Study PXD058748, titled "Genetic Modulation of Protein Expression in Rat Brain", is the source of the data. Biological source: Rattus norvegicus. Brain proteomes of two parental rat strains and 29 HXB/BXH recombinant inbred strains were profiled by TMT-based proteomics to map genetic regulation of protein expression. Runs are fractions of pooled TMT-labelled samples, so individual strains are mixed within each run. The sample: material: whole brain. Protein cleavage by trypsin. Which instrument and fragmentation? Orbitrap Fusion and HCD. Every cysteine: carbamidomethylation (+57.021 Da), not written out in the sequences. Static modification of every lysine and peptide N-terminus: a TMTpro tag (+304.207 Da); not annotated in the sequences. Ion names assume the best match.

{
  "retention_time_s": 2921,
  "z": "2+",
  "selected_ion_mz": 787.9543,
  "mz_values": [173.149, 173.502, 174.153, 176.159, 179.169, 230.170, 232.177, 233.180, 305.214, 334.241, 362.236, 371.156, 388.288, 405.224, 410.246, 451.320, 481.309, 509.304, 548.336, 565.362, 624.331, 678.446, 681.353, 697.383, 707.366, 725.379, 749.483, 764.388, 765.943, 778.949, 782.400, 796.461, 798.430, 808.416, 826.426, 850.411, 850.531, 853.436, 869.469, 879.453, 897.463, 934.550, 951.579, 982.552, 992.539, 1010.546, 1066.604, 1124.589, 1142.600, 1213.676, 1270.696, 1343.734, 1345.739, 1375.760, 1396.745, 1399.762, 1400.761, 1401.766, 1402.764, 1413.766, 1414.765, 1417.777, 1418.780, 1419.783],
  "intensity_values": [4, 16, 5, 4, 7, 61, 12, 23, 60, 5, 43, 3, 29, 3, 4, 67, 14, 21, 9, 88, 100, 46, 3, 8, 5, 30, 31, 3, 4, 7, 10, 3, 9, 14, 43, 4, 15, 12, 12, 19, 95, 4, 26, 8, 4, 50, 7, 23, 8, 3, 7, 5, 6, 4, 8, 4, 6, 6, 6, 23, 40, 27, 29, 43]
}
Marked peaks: 451.320 is y1 +K, 565.362 is y2 +N, 678.446 is y3 +I, 749.483 is y4 +A, 850.531 is y5 +T, 951.579 is y6 +T, 1066.604 is y7 +D, 1213.676 is y8 +F, 362.236 is b1 +G, 509.304 is b2 +F, 624.331 is b3 +D, 725.379 is b4 +T, 826.426 is b5 +T, 897.463 is b6 +A, 1010.546 is b7 +I, 1124.589 is b8 +N, 548.336 is y2-NH3, 934.550 is y6-NH3, 707.366 is b4-H2O, 808.416 is b5-H2O, 879.453 is b6-H2O, 992.539 is b7-H2O, 334.241 is a1, 481.309 is a2, 697.383 is a4, 798.430 is a5, 869.469 is a6, 982.552 is a7, 778.949 is p-H2O++, 305.214 is cleaved tag
Candidates, best first:
1. GFDTTAINK	99%
Chemical formula: C58[13C]14H117N13[15N]4O21 | Monoisotopic mass: 1573.8961 Da | Mass error: -1.3 ppm | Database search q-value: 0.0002 | Taxon: Rattus norvegicus | Order taken from the database: none